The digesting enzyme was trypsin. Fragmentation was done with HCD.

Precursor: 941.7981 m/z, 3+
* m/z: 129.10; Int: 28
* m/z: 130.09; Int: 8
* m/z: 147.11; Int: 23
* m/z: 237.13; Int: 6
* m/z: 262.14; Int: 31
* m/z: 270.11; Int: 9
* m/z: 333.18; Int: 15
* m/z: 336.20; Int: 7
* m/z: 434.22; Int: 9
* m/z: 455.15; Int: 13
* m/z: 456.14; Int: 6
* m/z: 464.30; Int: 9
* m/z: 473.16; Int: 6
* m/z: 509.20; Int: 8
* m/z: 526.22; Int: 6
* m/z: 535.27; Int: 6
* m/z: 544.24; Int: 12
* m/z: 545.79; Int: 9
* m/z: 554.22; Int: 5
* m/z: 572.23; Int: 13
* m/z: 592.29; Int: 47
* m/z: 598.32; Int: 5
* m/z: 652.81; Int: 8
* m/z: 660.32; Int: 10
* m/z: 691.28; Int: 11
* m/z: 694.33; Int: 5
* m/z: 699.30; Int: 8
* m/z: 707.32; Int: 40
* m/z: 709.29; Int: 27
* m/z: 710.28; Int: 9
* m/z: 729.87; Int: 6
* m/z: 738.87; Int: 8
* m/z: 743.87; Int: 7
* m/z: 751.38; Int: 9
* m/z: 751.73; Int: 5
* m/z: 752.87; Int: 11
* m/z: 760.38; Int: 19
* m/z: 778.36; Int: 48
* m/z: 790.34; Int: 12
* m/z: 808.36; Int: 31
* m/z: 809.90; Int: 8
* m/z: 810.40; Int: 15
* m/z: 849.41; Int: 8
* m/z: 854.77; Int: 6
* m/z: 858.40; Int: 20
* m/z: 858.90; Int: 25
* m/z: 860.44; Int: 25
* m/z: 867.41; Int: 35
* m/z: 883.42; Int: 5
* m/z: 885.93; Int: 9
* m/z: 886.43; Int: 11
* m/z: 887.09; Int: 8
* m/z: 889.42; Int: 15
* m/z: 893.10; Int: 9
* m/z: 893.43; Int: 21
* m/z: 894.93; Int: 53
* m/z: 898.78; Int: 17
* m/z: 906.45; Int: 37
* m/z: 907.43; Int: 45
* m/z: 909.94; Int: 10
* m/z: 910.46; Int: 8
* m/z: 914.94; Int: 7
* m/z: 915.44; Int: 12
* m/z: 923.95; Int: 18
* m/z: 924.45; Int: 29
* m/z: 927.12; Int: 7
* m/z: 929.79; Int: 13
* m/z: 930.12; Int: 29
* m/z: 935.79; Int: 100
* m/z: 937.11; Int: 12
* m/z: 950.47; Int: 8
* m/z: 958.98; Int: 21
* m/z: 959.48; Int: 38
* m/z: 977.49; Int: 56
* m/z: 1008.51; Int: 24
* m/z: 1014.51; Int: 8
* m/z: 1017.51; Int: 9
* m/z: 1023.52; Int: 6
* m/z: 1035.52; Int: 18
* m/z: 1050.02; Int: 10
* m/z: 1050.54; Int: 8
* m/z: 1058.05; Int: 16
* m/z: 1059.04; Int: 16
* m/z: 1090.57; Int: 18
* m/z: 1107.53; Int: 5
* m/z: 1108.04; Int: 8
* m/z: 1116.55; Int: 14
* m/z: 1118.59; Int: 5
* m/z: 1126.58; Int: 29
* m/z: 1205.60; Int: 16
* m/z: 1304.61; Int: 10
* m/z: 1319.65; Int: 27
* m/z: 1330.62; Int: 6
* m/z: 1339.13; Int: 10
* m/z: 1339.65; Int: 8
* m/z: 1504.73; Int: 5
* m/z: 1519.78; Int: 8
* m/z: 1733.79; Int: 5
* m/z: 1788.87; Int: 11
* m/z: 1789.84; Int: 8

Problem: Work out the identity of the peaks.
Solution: 147.11 [y1 +K]; 262.14 [y2 +D]; 333.18 [y3 +A]; 434.22 [y4 +T]; 535.27 [y5 +T]; 592.29 [y6 +G]; 707.32 [y7 +N(deam)]; 778.36 [y8 +A]; 906.45 [y9 +K]; 977.49 [y10 +A]; 1090.57 [y11 +I]; 545.79 [y11^2]; 1205.60 [y12 +D]; 1319.65 [y13 +N]; 660.32 [y13^2]; 1519.78 [y15 +TV]; 760.38 [y15^2]; 1788.87 [y18 +PGD]; 894.93 [y18^2]; 958.98 [y19^2 +K]; 1008.51 [y20^2 +V]; 1058.05 [y21^2 +V]; 1126.58 [y22^2 +H]; 860.44 [y26^3]; 898.78 [y27^3 +D]; 473.16 [b5]; 572.23 [b6 +V]; 709.29 [b7 +H]; 808.36 [b8 +V]; 907.43 [b9 +V]; 1035.52 [b10 +K]; 1304.61 [b13 +PGD]; 652.81 [b13^2]; 1504.73 [b15 +TV]; 752.87 [b15^2]; 809.90 [b16^2 +N]; 1733.79 [b17 +D]; 867.41 [b17^2]; 923.95 [b18^2 +I]; 959.48 [b19^2 +A]; 1023.52 [b20^2 +K]; 1059.04 [b21^2 +A]; 1116.55 [b22^2 +N(deam)]; 1339.13 [b27^2]; 129.10 [y1-18]; 130.09 [y1-17]; 751.38 [y15-18^2]; 885.93 [y18-18^2]; 886.43 [y18-17^2]; 455.15 [b5-18]; 554.22 [b6-18]; 691.28 [b7-18]; 790.34 [b8-18]; 889.42 [b9-18]; 1017.51 [b10-18]; 694.33 [b14-18^2]; 743.87 [b15-18^2]; 858.40 [b17-18^2]; 858.90 [b17-17^2]; 914.94 [b18-18^2]; 915.44 [b18-17^2]; 950.47 [b19-18^2]; 1014.51 [b20-18^2]; 1050.02 [b21-18^2]; 1107.53 [b22-18^2]; 1108.04 [b22-17^2]; 1330.62 [b27-17^2]; 544.24 [a6]; 935.79 [precursor-18^3]; 237.13 [VH internal]; 270.11 [PGD internal]; 336.20 [VHV internal]; 464.30 [HVVK internal]; 810.40 [b16^2 isotope]; 924.45 [b18^2 isotope]

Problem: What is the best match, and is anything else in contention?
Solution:
#1 EDGNGVHVVKPGDTVNDIAKAN(deam)GTTADK	99%